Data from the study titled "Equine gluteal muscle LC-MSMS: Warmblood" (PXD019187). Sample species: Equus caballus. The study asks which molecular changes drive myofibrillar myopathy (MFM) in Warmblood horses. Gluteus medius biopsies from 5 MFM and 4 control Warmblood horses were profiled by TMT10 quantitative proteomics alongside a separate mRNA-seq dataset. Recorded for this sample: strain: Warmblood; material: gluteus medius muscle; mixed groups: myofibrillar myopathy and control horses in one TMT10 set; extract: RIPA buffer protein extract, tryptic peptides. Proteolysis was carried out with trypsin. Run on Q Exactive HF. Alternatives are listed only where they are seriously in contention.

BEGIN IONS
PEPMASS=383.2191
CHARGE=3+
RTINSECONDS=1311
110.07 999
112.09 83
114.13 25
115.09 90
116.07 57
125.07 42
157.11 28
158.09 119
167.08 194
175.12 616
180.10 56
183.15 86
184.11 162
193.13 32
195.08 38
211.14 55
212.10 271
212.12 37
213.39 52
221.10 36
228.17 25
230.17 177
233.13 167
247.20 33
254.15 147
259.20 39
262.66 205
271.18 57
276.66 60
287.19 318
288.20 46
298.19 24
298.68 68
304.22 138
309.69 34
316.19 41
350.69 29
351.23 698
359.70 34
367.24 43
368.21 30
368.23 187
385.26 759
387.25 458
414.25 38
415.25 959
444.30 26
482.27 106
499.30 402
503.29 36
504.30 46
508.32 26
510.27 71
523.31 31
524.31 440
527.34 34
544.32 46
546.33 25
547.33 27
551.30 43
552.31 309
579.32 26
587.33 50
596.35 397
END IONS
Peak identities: y1 175.12, y4 499.30, y5 596.35, y5^2+ 298.68, b2 415.25, b3 552.31, b3^2+ 276.66, y1-H2O 157.11, y1-NH3 158.09, y4-NH3 482.27, y5-NH3 579.32, a2 387.25, a3 524.31, PL-CO internal 183.15, NP-CO internal 184.11, PL internal 211.14, NP internal 212.10, imm H 110.07, imm R-NH3 112.09, tag ion 230.17
Best match: [TMT6plex]-QGHPLNPR, 80% or [TMT6plex]-QGHPNLPR, 5% or another sequence or form, 15%
Observed mass: 1146.635 Da